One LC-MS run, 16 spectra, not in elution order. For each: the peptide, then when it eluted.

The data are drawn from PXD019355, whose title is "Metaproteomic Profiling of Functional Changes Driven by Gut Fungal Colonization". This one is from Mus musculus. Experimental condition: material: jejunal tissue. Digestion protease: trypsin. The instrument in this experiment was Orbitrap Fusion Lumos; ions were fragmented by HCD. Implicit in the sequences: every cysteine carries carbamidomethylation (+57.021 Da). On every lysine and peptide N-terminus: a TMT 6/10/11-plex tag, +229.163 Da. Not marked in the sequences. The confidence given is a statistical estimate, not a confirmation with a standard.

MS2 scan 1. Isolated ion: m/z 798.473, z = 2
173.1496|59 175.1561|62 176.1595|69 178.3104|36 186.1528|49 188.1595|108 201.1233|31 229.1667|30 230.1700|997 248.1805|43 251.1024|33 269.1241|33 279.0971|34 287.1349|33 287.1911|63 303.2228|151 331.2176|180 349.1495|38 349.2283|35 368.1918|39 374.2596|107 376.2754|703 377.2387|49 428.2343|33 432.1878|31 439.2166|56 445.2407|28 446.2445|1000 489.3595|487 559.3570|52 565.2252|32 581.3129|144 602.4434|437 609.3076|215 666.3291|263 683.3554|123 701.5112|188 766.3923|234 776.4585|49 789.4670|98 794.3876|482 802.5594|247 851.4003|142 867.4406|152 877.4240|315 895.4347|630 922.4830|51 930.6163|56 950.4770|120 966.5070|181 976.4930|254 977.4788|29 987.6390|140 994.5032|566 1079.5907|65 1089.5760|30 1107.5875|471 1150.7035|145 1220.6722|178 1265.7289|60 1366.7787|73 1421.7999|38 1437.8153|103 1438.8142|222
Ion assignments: 376.28: y1 +K, 489.36: y2 +I, 602.44: y3 +I, 701.51: y4 +V, 802.56: y5 +T, 930.62: y6 +Q, 987.64: y7 +G, 1150.70: y8 +Y, 1265.73: y9 +D, 331.22: b1 +T, 446.24: b2 +D, 609.31: b3 +Y, 666.33: b4 +G, 794.39: b5 +Q, 895.43: b6 +T, 994.50: b7 +V, 1107.59: b8 +I, 1220.67: b9 +I, 428.23: b2-H2O, 877.42: b6-H2O, 976.49: b7-H2O, 977.48: b7-NH3, 1089.58: b8-H2O, 303.22: a1, 581.31: a3, 766.39: a5, 867.44: a6, 966.51: a7, 1079.59: a8, 789.47: prec-H2O 2+, 201.12: internal TV, 251.10: internal DY-CO, 269.12: internal GQT-H2O, 279.10: internal DY, 287.13: internal GQT, 349.15: internal YGQ, 230.17: cleaved tag
Sequences that fit:
#1 TDYGQTVIIK | 0.99
RT (min): 75.1

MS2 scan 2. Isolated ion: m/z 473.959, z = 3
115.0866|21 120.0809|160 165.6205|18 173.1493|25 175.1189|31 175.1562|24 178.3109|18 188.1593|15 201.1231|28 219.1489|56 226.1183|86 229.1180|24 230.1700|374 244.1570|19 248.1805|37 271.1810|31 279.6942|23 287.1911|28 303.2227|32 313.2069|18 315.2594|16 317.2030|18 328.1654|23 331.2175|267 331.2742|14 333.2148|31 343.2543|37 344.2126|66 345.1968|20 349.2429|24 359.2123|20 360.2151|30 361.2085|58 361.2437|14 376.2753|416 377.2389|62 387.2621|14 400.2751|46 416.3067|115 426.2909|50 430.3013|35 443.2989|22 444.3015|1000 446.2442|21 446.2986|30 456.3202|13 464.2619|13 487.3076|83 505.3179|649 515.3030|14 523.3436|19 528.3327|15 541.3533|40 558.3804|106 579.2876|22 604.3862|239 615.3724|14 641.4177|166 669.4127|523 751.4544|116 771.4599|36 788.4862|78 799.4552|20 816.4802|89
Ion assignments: 376.28: y1 +K, 505.32: y2 +E, 604.39: y3 +V, 751.45: y4 +F, 331.22: b1 +T, 444.30: b2 +L, 541.35: b3 +P, 669.41: b4 +Q, 816.48: b5 +F, 487.31: y2-H2O, 244.16: y2-H2O 2+, 426.29: b2-H2O, 523.34: b3-H2O, 799.46: b5-NH3, 303.22: a1, 416.31: a2, 641.42: a4, 788.49: a5, 201.12: internal VE-CO, 226.12: internal PQ, 229.12: internal VE, 120.08: F immonium, 230.17: cleaved tag
Sequences that fit:
#1 TLPQFVEK | 0.99
RT (min): 83.0

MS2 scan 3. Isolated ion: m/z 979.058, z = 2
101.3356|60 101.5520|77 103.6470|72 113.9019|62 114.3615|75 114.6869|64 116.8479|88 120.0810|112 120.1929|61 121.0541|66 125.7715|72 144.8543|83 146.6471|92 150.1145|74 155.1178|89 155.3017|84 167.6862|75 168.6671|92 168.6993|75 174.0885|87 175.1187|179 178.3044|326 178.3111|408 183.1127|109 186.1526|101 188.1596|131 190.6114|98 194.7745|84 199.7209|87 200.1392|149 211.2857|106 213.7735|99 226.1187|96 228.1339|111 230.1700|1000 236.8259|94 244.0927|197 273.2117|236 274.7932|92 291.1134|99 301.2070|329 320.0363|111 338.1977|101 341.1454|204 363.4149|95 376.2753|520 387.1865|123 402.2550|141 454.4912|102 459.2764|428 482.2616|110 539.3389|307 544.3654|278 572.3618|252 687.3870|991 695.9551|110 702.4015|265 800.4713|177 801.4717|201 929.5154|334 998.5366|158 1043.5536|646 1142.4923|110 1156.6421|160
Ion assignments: 376.28: y1 +K, 539.34: y2 +Y, 702.40: y3 +Y, 801.47: y4 +V, 301.21: b1 +A, 402.26: b2 +T, 459.28: b3 +G, 572.36: b4 +I, 687.39: b5 +D, 800.47: b6 +L, 929.52: b7 +E, 1043.55: b8 +N, 1156.64: b9 +I, 273.21: a1, 544.37: a4, 200.14: internal NI-CO, 228.13: internal NI, 244.09: internal EN, 387.19: internal TGID, 230.17: cleaved tag
Sequences that fit:
#1 ATGIDLENIVYYK | 0.99
RT (min): 113.9

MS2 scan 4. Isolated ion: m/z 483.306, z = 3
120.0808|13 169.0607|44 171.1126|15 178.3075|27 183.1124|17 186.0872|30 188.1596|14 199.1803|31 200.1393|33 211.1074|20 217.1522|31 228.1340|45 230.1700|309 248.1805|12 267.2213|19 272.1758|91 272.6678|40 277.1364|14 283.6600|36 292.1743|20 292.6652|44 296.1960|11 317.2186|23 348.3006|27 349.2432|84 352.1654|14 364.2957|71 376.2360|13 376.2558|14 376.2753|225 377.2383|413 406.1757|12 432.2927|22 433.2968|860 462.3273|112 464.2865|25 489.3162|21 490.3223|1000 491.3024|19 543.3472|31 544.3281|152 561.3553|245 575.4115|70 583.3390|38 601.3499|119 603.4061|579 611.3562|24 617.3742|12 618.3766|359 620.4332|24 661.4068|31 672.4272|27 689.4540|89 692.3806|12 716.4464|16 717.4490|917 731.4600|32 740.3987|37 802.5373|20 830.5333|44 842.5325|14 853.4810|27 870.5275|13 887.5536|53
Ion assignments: 376.28: y1 +K, 433.30: y2 +G, 217.15: y2 2+, 561.36: y3 +Q, 618.38: y4 +G, 731.46: y5 +L, 377.24: b1 +F, 490.32: b2 +L, 603.41: b3 +I, 717.45: b4 +N, 830.53: b5 +L, 887.55: b6 +G, 543.35: y3-H2O, 544.33: y3-NH3, 272.67: y3-NH3 2+, 601.35: y4-NH3, 870.53: b6-NH3, 349.24: a1, 462.33: a2, 575.41: a3, 689.45: a4, 802.54: a5, 171.11: internal LG, 186.09: internal GQ, 200.14: internal IN-CO, 228.13: internal IN, 120.08: F immonium, 230.17: cleaved tag
Sequences that fit:
#1 FLINLGQGK | 0.99
RT (min): 102.5

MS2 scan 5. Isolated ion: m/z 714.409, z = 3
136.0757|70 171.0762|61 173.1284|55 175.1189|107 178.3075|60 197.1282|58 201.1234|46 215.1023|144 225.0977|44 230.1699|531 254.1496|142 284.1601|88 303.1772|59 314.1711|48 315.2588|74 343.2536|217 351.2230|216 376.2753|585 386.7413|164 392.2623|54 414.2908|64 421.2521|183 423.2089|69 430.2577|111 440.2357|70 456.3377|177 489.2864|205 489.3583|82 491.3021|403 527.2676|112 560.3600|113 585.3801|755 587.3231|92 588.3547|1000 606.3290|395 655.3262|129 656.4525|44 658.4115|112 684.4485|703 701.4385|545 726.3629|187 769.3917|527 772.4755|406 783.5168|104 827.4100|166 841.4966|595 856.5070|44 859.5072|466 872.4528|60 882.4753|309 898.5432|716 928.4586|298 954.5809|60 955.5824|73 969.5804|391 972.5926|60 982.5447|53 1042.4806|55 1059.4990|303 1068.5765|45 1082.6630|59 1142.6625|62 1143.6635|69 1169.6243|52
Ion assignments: 376.28: y1 +K, 491.30: y2 +D, 606.33: y3 +D, 769.39: y4 +Y, 882.48: y5 +L, 1068.58: y7 +SV, 1169.62: y8 +T, 489.29: b3 +GTT, 588.35: b4 +V, 701.44: b5 +I, 772.48: b6 +A, 859.51: b7 +S, 972.59: b8 +L, 841.50: b7-H2O, 954.58: b8-H2O, 1142.66: b10-H2O, 560.36: a4, 173.13: internal TV-CO, 201.12: internal TV, 136.08: Y immonium, 230.17: cleaved tag, 1143.66: b10-H2O isotope
Sequences that fit:
#1 GTTVIASLTSVLYDDK | 0.99
RT (min): 123.1

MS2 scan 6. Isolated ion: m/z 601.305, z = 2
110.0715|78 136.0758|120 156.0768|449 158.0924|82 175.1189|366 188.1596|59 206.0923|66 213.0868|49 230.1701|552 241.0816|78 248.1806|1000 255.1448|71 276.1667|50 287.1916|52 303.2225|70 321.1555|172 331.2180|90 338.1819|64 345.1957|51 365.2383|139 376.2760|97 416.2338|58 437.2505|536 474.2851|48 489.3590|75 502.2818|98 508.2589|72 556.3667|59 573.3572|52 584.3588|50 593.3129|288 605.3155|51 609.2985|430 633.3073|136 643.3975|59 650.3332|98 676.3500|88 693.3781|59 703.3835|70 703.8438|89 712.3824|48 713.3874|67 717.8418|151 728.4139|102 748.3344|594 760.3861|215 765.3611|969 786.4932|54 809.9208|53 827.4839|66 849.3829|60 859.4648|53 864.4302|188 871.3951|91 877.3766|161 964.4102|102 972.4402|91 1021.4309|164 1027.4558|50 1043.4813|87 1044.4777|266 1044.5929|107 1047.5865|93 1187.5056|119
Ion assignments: 175.12: y1 +R, 338.18: y2 +Y, 437.25: y3 +V, 609.30: y5 +GD, 871.40: y7 +FD, 331.22: b1 +T, 593.31: b3 +FD, 650.33: b4 +G, 765.36: b5 +D, 864.43: b6 +V, 158.09: y1-NH3, 321.16: y2-NH3, 303.22: a1, 136.08: Y immonium, 230.17: cleaved tag
Sequences that fit:
#1 TFDGDVYR | 0.99
RT (min): 52.9

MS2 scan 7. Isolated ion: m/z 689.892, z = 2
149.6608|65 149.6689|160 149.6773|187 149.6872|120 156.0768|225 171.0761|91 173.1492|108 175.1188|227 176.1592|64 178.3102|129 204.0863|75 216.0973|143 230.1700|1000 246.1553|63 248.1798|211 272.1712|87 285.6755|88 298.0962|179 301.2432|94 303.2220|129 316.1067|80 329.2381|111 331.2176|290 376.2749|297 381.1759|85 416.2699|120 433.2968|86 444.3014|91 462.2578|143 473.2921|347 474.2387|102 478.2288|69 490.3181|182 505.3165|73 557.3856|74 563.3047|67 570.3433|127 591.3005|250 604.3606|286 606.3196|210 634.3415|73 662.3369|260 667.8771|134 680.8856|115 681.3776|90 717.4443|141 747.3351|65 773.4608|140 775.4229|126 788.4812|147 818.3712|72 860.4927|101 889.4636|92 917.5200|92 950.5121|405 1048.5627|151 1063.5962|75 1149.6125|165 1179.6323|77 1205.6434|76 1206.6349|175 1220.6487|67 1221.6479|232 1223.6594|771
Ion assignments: 175.12: y1 +R, 246.16: y2 +A, 606.32: y6, 1048.56: y10, 331.22: b1 +T, 444.30: b2 +L, 557.39: b3 +L, 773.46: b5 +TD, 860.49: b6 +S, 303.22: a1, 680.89: prec-H2O 2+, 681.38: prec-NH3 2+, 230.17: cleaved tag
Sequences that fit:
#1 TLLTDSATTAR | 0.99
RT (min): 53.7

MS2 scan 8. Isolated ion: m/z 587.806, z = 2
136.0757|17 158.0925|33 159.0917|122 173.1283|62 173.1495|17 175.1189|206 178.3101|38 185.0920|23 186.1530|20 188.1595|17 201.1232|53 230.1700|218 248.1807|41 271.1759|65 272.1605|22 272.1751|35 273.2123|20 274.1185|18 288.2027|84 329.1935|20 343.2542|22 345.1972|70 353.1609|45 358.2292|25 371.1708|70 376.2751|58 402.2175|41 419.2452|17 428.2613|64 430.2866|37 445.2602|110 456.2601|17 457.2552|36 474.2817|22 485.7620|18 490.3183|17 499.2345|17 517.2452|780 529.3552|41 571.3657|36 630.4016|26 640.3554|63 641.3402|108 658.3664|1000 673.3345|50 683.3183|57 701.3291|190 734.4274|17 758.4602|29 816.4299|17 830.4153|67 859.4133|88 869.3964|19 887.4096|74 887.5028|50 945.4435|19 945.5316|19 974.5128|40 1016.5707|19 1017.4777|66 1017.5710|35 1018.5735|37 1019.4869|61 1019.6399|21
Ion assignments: 175.12: y1 +R, 288.20: y2 +I, 474.28: y3 +W, 658.37: y5 +PS, 830.42: y7 +GD, 345.20: b1 +D, 402.22: b2 +G, 517.25: b3 +D, 701.33: b5 +PS, 887.41: b6 +W, 158.09: y1-NH3, 271.18: y2-NH3, 457.26: y3-NH3, 640.36: y5-H2O, 641.34: y5-NH3, 499.23: b3-H2O, 683.32: b5-H2O, 869.40: b6-H2O, 673.33: a5, 859.41: a6, 185.09: internal PS, 274.12: internal SW, 353.16: internal PSW-H2O, 371.17: internal PSW, 159.09: W immonium, 230.17: cleaved tag
Sequences that fit:
#1 DGDPSWIR | 0.99
RT (min): 55.7

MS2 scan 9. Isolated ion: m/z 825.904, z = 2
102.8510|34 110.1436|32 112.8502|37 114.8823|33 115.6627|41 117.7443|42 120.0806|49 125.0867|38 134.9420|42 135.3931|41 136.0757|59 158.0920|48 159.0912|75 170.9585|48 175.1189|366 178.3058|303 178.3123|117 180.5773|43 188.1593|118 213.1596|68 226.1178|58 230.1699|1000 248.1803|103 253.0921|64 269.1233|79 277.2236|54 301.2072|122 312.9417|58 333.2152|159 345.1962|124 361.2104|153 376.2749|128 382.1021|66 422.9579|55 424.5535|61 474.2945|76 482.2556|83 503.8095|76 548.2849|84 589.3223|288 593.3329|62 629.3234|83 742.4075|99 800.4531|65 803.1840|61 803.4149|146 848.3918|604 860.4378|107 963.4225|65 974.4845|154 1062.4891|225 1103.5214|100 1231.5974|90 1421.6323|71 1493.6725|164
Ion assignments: 175.12: y1 +R, 548.28: y4 +MIE, 848.39: y7 +GNE, 963.42: y8 +D, 1062.49: y9 +V, 361.21: b1 +M, 474.29: b2 +L, 589.32: b3 +D, 803.41: b5 +VD, 860.44: b6 +G, 974.48: b7 +N, 1103.52: b8 +E, 158.09: y1-NH3, 333.22: a1, 230.17: cleaved tag
Sequences that fit:
#1 MLDVDGNEMIER | 0.99
RT (min): 84.1

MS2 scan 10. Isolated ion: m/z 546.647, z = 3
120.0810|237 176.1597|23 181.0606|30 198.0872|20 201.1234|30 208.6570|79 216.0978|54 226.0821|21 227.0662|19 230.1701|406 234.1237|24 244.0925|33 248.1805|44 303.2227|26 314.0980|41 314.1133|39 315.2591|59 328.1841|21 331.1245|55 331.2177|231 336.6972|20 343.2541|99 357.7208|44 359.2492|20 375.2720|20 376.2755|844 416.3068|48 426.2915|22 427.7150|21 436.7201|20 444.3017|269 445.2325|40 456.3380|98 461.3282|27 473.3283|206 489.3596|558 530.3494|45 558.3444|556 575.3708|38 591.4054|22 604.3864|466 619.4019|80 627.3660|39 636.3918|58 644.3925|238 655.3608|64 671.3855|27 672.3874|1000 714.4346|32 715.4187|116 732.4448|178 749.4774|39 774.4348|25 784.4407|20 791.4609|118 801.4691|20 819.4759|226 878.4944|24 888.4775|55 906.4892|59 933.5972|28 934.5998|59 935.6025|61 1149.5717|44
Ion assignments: 376.28: y1 +K, 489.36: y2 +I, 604.39: y3 +D, 732.44: y4 +Q, 819.48: y5 +S, 331.22: b1 +T, 444.30: b2 +I, 558.34: b3 +N, 672.39: b4 +N, 906.49: b6 +FS, 1149.57: b8 +QD, 359.25: y1-NH3, 714.43: y4-H2O, 715.42: y4-NH3, 357.72: y4-H2O 2+, 801.47: y5-H2O, 426.29: b2-H2O, 655.36: b4-NH3, 888.48: b6-H2O, 303.22: a1, 416.31: a2, 530.35: a3, 644.39: a4, 878.49: a6, 198.09: internal SQ-H2O, 216.10: internal SQ, 244.09: internal QD, 331.12: internal SQD, 120.08: F immonium, 230.17: cleaved tag
Sequences that fit:
#1 TINNFSQDIK | 0.99
RT (min): 73.2

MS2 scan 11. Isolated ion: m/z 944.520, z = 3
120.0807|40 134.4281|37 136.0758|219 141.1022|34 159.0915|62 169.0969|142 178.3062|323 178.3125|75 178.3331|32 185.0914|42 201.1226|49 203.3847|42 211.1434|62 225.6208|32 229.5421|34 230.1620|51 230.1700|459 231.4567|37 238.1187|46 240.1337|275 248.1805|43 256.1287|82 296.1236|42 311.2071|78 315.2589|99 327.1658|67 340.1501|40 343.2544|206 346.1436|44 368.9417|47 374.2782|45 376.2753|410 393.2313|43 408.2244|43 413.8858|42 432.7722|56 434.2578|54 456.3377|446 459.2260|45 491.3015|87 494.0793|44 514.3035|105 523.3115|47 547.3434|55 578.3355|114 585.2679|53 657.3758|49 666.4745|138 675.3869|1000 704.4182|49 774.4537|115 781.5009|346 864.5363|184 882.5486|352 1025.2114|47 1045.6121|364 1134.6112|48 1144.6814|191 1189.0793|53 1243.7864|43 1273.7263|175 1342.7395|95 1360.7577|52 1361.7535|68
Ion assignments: 376.28: y1 +K, 491.30: y2 +D, 578.34: y3 +S, 675.39: y4 +P, 774.45: y5 +V, 343.25: b1 +L, 456.34: b2 +L, 666.47: b4 +PL, 781.50: b5 +D, 882.55: b6 +T, 1045.61: b7 +Y, 1144.68: b8 +V, 1273.73: b9 +E, 1360.76: b10 +S, 657.38: y4-H2O, 864.54: b6-H2O, 1342.74: b10-H2O, 315.26: a1, 141.10: internal PA-CO, 169.10: internal PA, 185.09: internal SP, 211.14: internal LP, 238.12: internal SPA-H2O, 240.13: internal PAA, 256.13: internal SPA, 327.17: internal SPAA, 346.14: internal VMD, 459.23: internal VMDL, 585.27: internal PAAVMD, 136.08: Y immonium, 230.17: cleaved tag, 1361.75: b10 isotope
Sequences that fit:
#1 LLPLDTYVESPAAVMDLVPSDK | 0.99
RT (min): 128.7

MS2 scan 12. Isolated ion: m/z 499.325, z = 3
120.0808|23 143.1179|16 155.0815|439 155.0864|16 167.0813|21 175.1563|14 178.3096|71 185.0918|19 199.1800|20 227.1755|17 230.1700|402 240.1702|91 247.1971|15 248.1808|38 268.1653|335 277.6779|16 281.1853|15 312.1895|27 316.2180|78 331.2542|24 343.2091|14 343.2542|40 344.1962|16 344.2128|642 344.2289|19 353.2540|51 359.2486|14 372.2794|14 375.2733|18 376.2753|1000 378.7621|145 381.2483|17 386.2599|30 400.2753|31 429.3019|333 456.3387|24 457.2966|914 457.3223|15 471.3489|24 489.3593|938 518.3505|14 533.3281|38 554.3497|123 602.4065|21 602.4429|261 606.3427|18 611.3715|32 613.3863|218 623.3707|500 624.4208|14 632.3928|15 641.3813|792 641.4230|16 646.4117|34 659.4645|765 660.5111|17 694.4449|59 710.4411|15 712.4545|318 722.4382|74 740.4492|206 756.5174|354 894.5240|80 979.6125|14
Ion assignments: 376.28: y1 +K, 489.36: y2 +L, 602.44: y3 +L, 659.46: y4 +G, 756.52: y5 +P, 378.76: y5 2+, 344.21: b1 +N, 457.30: b2 +L, 554.35: b3 +P, 641.38: b4 +S, 740.45: b5 +V, 894.52: b7 +PG, 359.25: y1-NH3, 471.35: y2-H2O, 623.37: b4-H2O, 722.44: b5-H2O, 316.22: a1, 429.30: a2, 613.39: a4, 712.45: a5, 155.08: internal PG, 167.08: internal PS-H2O, 185.09: internal PS, 199.18: internal LL-CO, 227.18: internal LL, 268.17: internal PGL, 381.25: internal PGLL, 230.17: cleaved tag
Sequences that fit:
#1 NLPSVPGLLK | 0.99
RT (min): 101.0

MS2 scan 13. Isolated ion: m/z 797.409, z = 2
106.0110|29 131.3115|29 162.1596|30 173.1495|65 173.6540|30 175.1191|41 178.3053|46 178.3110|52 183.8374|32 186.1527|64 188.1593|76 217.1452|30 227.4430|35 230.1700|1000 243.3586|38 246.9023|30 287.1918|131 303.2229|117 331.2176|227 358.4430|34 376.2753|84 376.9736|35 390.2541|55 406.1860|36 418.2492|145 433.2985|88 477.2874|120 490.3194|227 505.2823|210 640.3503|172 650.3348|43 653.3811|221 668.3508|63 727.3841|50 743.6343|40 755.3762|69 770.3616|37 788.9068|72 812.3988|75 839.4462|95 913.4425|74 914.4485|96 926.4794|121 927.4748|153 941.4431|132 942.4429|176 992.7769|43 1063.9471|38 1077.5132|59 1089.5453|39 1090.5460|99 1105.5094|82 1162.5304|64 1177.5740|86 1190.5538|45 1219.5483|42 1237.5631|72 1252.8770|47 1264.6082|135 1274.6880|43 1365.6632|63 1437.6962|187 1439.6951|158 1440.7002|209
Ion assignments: 376.28: y1 +K, 433.30: y2 +G, 490.32: y3 +G, 653.38: y4 +Y, 839.45: y6 +GE, 926.48: y7 +S, 1089.55: y8 +Y, 331.22: b1 +T, 418.25: b2 +S, 505.28: b3 +S, 668.35: b4 +Y, 755.38: b5 +S, 812.40: b6 +G, 941.44: b7 +E, 650.33: b4-H2O, 303.22: a1, 390.25: a2, 477.29: a3, 640.35: a4, 727.38: a5, 913.44: a7, 788.91: prec-NH3 2+, 230.17: cleaved tag
Sequences that fit:
#1 TSSYSGEYGGK | 0.99
RT (min): 40.2

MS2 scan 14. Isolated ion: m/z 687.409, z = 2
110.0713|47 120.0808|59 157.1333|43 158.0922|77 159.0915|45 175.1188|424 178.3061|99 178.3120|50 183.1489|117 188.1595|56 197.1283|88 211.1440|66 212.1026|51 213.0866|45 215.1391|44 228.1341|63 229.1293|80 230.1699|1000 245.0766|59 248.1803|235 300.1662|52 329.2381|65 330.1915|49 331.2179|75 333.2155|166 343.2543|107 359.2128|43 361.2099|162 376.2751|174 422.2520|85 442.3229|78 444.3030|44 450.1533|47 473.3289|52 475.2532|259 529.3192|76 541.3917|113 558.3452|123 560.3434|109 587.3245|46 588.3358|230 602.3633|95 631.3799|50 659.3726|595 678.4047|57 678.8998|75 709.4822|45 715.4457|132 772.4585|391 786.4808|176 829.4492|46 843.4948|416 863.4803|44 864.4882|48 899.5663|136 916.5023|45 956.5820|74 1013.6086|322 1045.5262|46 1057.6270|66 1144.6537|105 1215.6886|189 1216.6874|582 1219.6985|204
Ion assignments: 175.12: y1 +R, 602.36: y6, 715.45: y7 +I, 786.48: y8 +A, 899.57: y9 +L, 1013.61: y10 +N, 361.21: b1 +M, 475.25: b2 +N, 588.34: b3 +L, 659.37: b4 +A, 772.46: b5 +I, 843.49: b6 +A, 956.58: b7 +L, 1057.63: b8 +T, 158.09: y1-NH3, 229.13: y2-NH3, 300.17: y3-NH3, 333.22: a1, 560.34: a3, 631.38: a4, 678.40: prec-H2O 2+, 678.90: prec-NH3 2+, 197.13: internal LT-H2O, 215.14: internal LT, 228.13: internal NL, 230.17: cleaved tag
Sequences that fit:
#1 MNLAIALTAAR | 0.99
RT (min): 100.1

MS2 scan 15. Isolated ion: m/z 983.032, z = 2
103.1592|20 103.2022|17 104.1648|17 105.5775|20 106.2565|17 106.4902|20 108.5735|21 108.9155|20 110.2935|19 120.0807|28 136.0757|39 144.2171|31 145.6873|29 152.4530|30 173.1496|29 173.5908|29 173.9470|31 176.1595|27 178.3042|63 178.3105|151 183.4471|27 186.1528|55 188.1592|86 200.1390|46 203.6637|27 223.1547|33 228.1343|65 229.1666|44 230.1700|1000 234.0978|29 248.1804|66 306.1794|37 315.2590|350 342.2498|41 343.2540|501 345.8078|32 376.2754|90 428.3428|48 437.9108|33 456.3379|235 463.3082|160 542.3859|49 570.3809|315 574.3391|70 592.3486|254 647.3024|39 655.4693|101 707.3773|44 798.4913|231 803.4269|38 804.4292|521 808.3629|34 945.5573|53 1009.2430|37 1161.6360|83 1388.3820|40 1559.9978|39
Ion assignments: 376.28: y1 +K, 463.31: y2 +S, 592.35: y3 +E, 707.38: y4 +D, 804.43: y5 +P, 343.25: b1 +L, 456.34: b2 +I, 570.38: b3 +N, 798.49: b5 +ID, 945.56: b6 +F, 1161.64: b8 +TD, 574.34: y3-H2O, 315.26: a1, 428.34: a2, 542.39: a3, 200.14: internal IN-CO, 228.13: internal IN, 120.08: F immonium, 230.17: cleaved tag
Sequences that fit:
#1 LINIDFTDPDESK | 0.99
RT (min): 112.7

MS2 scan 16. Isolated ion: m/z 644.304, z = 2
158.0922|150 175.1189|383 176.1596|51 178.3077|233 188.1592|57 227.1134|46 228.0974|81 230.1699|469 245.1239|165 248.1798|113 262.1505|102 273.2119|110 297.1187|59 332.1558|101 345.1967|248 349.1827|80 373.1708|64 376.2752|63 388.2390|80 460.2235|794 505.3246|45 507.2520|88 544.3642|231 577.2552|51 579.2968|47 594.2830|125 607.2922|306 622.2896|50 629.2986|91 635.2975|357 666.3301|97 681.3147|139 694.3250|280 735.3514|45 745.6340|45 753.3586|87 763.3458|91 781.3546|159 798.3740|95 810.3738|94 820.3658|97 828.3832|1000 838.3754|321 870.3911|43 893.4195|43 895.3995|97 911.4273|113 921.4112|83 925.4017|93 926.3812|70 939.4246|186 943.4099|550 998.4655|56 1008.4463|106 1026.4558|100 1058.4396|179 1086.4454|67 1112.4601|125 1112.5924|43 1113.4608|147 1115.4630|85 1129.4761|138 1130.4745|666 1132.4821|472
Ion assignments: 175.12: y1 +R, 262.15: y2 +S, 349.18: y3 +S, 507.25: y5 +GT, 594.28: y6 +S, 681.31: y7 +S, 828.38: y8 +F, 943.41: y9 +D, 345.20: b1 +D, 460.22: b2 +D, 607.29: b3 +F, 694.33: b4 +S, 781.35: b5 +S, 838.38: b6 +G, 939.42: b7 +T, 1026.46: b8 +S, 158.09: y1-NH3, 245.12: y2-NH3, 332.16: y3-NH3, 577.26: y6-NH3, 810.37: y8-H2O, 925.40: y9-H2O, 926.38: y9-NH3, 763.35: b5-H2O, 820.37: b6-H2O, 921.41: b7-H2O, 1008.45: b8-H2O, 579.30: a3, 666.33: a4, 753.36: a5, 911.43: a7, 998.47: a8, 635.30: prec-H2O 2+, 230.17: cleaved tag
Sequences that fit:
#1 DDFSSGTSSR | 0.99
RT (min): 25.0